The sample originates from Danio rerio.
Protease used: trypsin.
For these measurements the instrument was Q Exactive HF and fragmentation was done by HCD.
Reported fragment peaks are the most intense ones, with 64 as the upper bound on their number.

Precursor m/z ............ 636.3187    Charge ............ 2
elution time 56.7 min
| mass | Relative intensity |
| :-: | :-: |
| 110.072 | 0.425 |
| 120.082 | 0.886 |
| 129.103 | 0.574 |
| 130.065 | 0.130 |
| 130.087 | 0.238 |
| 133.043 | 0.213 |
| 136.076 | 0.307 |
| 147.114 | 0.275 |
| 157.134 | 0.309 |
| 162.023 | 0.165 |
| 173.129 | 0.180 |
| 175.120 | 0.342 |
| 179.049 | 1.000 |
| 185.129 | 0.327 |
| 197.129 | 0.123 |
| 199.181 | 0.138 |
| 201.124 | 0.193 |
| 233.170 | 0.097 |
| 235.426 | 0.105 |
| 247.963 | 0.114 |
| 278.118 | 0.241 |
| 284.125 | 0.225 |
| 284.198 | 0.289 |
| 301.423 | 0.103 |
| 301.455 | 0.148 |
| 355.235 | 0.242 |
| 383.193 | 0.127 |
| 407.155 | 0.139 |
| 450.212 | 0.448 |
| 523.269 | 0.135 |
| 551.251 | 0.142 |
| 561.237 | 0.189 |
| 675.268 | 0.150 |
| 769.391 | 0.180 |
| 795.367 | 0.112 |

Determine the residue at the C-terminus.
Cysteine, written C.

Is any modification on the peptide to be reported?
Yes, it is modified: carbamidomethylation on C12.

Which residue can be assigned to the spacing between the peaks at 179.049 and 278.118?
The observed gap, 99.069, agrees with the residue mass of valine (V), 99.068.

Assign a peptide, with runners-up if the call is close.
#1 AIVAIENPADVC[+57.0215], near certain, 99%

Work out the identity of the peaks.
133.04 immonium C(cam), 157.13 a2, 179.05 y1, 185.13 b2, 278.12 y2, 284.13 internal-PAD, 284.20 b3, 355.24 b4, 383.19 internal-PADV, 561.24 y5

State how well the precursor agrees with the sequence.
The calculated m/z is 636.3186, so the error is +0.1 ppm.

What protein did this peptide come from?
Small ribosomal subunit protein uS2 (rpsa, Q803F6), residues 64 to 75.

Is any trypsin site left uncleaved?
No.

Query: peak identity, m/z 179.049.
m/z 179.049 is due to y1, that is, the last residue (C), charge 1+.